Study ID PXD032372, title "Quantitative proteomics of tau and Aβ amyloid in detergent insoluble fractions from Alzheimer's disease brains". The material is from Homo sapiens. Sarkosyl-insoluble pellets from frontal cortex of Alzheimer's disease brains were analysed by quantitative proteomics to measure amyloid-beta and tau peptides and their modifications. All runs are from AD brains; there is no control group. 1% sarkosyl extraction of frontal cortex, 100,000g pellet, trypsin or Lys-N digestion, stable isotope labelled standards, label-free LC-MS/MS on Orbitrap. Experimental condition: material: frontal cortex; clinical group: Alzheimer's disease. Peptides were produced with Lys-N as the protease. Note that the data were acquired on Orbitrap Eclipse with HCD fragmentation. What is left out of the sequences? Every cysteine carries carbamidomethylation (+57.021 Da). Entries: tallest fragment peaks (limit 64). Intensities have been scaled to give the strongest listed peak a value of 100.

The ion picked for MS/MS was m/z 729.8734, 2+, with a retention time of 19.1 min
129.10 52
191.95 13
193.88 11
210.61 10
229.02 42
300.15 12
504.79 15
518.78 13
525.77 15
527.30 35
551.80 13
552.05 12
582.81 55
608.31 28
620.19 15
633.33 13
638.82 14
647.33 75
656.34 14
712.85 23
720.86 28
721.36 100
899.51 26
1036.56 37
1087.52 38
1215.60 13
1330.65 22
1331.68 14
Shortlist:
- KDKSGRLNHQEF (confident)
Modified residues: none | Elemental formula: C62H99N21O20 | Share of listed intensity explained: 59% | Bonds covered: 7 of 11 | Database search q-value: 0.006 | Precursor neutral mass: 1457.732 Da
Labelled peaks: 518.78 b9^2; 582.81 b10^2; 608.31 y10^2; 638.82 b11-NH3^2; 647.33 b11^2; 720.86 parent-H2O^2; 721.36 parent-NH3^2; 899.51 b8; 1036.56 b9; 1087.52 y9; 1215.60 y10; 1330.65 y11